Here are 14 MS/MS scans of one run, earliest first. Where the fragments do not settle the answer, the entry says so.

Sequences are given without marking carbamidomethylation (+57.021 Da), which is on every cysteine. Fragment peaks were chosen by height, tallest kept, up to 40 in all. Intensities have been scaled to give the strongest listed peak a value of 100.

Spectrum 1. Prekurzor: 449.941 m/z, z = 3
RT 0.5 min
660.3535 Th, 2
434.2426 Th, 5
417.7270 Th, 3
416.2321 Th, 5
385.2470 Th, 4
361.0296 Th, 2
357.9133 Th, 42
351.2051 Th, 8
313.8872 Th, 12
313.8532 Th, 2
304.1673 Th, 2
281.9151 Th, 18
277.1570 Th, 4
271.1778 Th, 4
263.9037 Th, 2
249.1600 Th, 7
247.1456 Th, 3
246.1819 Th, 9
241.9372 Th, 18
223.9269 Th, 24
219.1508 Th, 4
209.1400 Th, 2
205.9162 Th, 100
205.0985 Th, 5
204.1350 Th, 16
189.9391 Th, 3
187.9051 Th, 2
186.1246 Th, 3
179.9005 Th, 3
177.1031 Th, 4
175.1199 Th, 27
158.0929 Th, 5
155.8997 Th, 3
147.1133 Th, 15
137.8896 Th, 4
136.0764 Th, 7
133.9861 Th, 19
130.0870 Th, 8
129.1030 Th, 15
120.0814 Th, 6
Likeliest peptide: no reliable match

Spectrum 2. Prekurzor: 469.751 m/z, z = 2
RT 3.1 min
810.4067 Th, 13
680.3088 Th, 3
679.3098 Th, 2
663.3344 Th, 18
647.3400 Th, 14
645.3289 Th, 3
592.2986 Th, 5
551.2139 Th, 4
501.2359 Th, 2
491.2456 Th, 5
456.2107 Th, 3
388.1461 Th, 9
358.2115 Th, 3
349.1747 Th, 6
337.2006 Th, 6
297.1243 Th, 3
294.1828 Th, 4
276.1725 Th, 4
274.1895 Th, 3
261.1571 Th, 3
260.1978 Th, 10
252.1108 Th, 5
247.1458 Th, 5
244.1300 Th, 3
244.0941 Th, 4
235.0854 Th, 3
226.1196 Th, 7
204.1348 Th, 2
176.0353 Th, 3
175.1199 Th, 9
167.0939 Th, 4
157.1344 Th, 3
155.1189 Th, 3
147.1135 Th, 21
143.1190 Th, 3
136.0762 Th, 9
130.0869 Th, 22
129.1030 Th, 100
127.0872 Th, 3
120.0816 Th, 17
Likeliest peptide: FKATAASDK 95%
Assignments: 129.1030 y1-H2O, 130.0869 y1-NH3, 147.1135 y1, 663.3344 y7, 120.0816 imm. F, 349.1747 y3, 592.2986 y6, 491.2456 y5, 276.1725 b2, 244.1300 y2-H2O, 645.3289 y7-H2O

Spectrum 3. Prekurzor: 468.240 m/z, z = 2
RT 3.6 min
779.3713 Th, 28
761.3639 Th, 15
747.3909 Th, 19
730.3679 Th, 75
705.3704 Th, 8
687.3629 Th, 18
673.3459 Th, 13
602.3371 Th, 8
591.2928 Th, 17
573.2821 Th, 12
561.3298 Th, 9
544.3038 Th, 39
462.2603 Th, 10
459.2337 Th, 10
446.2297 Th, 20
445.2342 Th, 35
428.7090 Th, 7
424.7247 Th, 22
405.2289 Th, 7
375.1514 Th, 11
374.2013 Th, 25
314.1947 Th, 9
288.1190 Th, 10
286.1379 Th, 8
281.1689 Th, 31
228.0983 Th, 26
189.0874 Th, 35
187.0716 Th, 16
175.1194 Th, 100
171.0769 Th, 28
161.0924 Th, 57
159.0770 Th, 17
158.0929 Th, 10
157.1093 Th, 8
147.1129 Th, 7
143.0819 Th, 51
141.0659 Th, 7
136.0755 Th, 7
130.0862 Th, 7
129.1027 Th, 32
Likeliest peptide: STGERVMR 65% or none of these 35%
Assignments: 175.1194 y1, 730.3679 y6-NH3, 161.0924 a2, 544.3038 y4-NH3, 189.0874 b2, 281.1689 y4++, 171.0769 b2-H2O, 228.0983 b3-H2O, 374.2013 y6++, 424.7247 y7++, 747.3909 y6, 159.0770 int TG, 187.0716 int GE, 761.3639 b7, 673.3459 y5-NH3, 375.1514 b4, 459.2337 precursor-H2O++, 288.1190 int TGE, 158.0929 y1-NH3, 561.3298 y4, 157.1093 y1-H2O, 141.0659 int TG-H2O, 405.2289 y3

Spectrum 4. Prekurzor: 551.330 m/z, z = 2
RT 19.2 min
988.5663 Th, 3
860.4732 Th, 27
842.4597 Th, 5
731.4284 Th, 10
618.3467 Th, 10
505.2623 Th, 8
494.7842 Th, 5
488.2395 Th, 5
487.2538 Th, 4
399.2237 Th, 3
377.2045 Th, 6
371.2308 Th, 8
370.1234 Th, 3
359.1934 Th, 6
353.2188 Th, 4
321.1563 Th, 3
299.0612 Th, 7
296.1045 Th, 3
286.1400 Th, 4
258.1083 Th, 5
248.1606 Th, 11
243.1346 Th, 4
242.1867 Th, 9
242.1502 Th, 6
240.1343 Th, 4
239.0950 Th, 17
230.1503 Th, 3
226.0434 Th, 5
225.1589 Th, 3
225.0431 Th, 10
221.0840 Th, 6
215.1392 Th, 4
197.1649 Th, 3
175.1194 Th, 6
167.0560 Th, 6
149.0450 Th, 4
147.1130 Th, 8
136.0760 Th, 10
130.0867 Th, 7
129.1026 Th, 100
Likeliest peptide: LKEIIQETK 99%
Assignments: 129.1026 y1-H2O, 860.4732 y7, 248.1606 y2, 731.4284 y6, 618.3467 y5, 242.1867 b2, 505.2623 y4, 147.1130 y1, 371.2308 b3, 130.0867 y1-NH3, 359.1934 y3-H2O, 242.1502 int IQ, 377.2045 y3, 842.4597 y7-H2O, 488.2395 y4-NH3, 494.7842 y8++, 258.1083 int QE, 353.2188 b3-H2O, 215.1392 int EI-CO, 487.2538 y4-H2O, 243.1346 int EI, 988.5663 y8, 230.1503 y2-H2O, 225.1589 b2-NH3

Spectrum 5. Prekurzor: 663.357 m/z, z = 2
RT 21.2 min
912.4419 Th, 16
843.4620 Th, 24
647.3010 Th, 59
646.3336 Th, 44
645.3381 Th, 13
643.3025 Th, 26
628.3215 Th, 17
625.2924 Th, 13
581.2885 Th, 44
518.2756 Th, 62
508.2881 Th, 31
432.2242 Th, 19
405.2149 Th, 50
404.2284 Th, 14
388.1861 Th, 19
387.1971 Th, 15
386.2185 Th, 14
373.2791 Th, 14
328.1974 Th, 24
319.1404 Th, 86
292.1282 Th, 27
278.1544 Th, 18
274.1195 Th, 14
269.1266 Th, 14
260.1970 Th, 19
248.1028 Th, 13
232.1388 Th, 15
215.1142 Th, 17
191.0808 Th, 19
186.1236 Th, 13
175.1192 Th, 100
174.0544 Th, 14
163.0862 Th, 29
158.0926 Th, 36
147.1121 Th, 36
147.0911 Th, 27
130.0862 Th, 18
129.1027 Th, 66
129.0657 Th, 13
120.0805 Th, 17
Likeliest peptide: unidentified

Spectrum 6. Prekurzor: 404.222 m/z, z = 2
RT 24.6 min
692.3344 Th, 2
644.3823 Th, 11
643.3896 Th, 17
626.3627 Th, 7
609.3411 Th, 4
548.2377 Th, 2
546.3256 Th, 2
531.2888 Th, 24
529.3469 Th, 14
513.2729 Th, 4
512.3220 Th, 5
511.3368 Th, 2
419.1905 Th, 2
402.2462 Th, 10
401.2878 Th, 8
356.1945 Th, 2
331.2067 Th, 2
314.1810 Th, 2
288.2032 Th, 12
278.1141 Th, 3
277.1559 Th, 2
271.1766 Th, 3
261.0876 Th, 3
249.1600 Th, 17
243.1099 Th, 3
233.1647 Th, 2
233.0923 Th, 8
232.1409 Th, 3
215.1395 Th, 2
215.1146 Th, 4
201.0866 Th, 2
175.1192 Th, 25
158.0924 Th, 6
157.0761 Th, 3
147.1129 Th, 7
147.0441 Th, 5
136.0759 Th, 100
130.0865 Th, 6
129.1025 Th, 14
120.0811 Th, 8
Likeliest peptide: YLEAVGR 95%
Assignments: 136.0759 imm. Y, 175.1192 y1, 531.2888 y5, 249.1600 a2, 402.2462 y4, 626.3627 y6-H2O, 158.0924 y1-NH3, 215.1146 y2-NH3, 232.1409 y2, 277.1559 b2, 314.1810 y3-NH3, 201.0866 int EA, 331.2067 y3

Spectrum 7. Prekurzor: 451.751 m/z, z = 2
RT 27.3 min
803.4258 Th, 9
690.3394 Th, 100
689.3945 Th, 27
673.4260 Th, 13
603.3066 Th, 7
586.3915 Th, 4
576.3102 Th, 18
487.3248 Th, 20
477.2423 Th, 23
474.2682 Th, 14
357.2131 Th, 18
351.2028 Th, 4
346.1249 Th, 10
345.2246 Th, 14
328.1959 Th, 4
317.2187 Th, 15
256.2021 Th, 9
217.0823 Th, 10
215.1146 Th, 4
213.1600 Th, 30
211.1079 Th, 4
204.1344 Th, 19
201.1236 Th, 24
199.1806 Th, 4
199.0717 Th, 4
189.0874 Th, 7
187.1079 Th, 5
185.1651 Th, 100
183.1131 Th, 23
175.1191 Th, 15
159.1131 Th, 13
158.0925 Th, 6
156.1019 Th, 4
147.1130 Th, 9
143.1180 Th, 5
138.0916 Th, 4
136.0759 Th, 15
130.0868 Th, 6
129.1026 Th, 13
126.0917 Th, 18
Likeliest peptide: VISEELGR 98%
Assignments: 185.1651 a2, 690.3394 y6, 213.1600 b2, 201.1236 int IS, 183.1131 int IS-H2O, 175.1191 y1, 345.2246 y3, 474.2682 y4, 346.1249 int SEE, 217.0823 int SE, 803.4258 y7, 189.0874 int SE-CO, 603.3066 y5, 158.0925 y1-NH3, 328.1959 y3-NH3, 215.1146 y2-NH3, 199.0717 int SE-H2O

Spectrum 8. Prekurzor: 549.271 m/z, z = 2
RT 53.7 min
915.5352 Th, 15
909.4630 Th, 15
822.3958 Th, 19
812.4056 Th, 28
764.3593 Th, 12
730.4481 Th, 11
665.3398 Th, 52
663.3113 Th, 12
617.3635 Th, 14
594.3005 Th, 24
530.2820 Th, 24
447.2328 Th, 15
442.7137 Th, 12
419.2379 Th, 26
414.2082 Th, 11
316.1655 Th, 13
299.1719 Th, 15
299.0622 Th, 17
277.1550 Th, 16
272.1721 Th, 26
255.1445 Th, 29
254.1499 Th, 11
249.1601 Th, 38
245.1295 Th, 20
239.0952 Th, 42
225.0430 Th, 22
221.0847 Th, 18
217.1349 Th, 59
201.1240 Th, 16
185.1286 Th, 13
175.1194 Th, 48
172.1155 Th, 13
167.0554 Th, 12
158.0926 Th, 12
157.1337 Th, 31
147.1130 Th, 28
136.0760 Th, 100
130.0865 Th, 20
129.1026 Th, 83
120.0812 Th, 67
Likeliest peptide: TSPFAFTGNR 95%
Assignments: 120.0812 imm. F, 665.3398 y6, 175.1194 y1, 812.4056 y7, 594.3005 y5, 909.4630 y8, 447.2328 y4, 316.1655 int PFA, 158.0926 y1-NH3

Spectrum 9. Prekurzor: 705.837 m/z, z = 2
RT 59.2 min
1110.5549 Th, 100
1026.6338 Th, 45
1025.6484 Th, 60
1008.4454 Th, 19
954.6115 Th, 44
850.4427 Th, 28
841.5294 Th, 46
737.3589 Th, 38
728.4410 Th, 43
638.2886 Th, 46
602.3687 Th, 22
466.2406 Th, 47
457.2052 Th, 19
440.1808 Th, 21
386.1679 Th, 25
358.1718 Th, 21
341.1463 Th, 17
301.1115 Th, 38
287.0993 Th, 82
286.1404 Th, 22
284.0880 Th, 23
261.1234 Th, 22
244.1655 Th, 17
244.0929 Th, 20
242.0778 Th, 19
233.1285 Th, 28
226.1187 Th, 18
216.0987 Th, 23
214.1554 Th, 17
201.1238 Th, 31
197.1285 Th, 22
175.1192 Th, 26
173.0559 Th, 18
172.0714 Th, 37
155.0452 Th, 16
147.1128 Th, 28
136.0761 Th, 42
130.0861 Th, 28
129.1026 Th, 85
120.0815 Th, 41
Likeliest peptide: NGEPYLVGDGYAR 99%
Assignments: 1110.5549 y10, 466.2406 y4, 638.2886 y6, 136.0761 imm. Y, 301.1115 b3, 737.3589 y7, 172.0714 b2, 850.4427 y8, 175.1192 y1, 284.0880 b3-NH3, 155.0452 b2-NH3

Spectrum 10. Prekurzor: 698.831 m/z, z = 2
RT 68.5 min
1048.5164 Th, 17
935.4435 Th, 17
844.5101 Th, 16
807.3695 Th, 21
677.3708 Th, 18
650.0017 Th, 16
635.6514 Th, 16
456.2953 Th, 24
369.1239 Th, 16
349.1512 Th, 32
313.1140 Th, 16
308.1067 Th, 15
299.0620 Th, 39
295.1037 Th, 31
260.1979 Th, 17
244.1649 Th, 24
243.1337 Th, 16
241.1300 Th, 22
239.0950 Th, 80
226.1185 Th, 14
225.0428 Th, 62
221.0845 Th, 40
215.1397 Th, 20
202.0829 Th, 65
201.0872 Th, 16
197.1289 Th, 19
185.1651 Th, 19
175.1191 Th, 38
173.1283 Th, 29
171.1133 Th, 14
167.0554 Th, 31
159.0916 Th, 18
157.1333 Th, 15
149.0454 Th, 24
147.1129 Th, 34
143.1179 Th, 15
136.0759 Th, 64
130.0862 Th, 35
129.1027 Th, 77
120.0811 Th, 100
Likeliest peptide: SNFLQSSEEDLK 85% or none of these 15%
Assignments: 120.0811 imm. F, 129.1027 y1-H2O, 202.0829 b2, 130.0862 y1-NH3, 147.1129 y1, 349.1512 b3, 807.3695 y7, 935.4435 y8, 1048.5164 y9, 260.1979 y2

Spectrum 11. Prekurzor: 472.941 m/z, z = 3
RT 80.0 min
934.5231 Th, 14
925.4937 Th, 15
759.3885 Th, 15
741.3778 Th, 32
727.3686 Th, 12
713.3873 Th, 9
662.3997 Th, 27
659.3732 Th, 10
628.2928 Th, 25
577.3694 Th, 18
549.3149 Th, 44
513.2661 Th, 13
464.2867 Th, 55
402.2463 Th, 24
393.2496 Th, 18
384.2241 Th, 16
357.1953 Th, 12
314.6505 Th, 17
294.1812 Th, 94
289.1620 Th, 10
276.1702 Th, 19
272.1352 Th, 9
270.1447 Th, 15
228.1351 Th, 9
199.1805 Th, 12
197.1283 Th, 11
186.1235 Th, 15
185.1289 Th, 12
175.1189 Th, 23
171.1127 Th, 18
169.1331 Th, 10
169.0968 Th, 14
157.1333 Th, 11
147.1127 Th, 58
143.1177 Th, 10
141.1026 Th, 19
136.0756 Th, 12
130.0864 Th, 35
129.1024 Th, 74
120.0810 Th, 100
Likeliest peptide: no peptide assigned

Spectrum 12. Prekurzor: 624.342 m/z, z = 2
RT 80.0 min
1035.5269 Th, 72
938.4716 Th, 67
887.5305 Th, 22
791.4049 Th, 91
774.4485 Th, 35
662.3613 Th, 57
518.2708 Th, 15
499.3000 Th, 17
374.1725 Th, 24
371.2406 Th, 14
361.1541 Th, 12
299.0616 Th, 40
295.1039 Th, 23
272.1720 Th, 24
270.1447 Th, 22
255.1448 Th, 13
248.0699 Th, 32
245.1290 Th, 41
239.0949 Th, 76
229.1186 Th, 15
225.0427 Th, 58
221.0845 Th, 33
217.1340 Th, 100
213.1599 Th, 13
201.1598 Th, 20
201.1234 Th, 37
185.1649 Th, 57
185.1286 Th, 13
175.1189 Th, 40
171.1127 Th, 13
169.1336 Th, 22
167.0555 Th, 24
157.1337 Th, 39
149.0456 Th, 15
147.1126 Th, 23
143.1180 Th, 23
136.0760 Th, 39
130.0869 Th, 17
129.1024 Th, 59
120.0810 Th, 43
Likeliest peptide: SCLLGTGLSAIR 75% or none of these 25%
Assignments: 175.1189 y1, 774.4485 y8, 248.0699 b2, 887.5305 y9, 361.1541 b3

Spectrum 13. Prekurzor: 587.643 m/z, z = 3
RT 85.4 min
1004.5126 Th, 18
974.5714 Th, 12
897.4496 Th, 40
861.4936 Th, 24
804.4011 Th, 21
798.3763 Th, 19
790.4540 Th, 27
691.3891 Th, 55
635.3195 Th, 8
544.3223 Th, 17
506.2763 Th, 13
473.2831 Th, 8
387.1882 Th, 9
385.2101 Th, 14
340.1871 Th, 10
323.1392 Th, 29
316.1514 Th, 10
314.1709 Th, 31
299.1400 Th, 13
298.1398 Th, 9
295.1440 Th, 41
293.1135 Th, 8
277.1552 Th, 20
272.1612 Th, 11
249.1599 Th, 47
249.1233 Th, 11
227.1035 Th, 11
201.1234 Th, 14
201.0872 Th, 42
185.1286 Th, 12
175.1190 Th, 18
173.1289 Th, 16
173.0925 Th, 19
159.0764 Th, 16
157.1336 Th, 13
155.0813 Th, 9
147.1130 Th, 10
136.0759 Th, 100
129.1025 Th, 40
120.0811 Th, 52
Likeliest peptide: no confident match

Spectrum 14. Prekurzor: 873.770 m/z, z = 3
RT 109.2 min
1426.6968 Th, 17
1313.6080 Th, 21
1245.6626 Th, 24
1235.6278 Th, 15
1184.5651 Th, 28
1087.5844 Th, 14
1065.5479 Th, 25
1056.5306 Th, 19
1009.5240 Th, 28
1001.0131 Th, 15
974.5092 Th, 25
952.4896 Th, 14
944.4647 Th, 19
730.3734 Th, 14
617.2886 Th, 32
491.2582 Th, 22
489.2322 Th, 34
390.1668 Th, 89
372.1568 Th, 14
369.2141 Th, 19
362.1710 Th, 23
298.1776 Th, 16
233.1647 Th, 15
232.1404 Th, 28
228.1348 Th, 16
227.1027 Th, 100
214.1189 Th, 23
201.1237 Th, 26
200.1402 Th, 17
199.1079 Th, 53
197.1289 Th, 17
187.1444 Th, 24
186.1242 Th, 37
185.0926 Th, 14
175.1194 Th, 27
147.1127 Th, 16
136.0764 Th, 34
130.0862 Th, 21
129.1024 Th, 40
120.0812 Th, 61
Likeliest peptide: unidentified

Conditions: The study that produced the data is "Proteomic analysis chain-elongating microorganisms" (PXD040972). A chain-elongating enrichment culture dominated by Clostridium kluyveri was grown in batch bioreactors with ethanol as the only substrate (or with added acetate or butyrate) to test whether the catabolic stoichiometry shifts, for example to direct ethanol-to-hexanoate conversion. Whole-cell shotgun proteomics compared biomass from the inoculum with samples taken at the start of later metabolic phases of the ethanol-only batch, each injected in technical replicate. Experimental condition: organism: Clostridium kluyveri-dominated enrichment culture; material: cell pellet; medium: mineral medium. For digestion, trypsin was used. For these measurements the instrument was Q Exactive and fragmentation was done by HCD.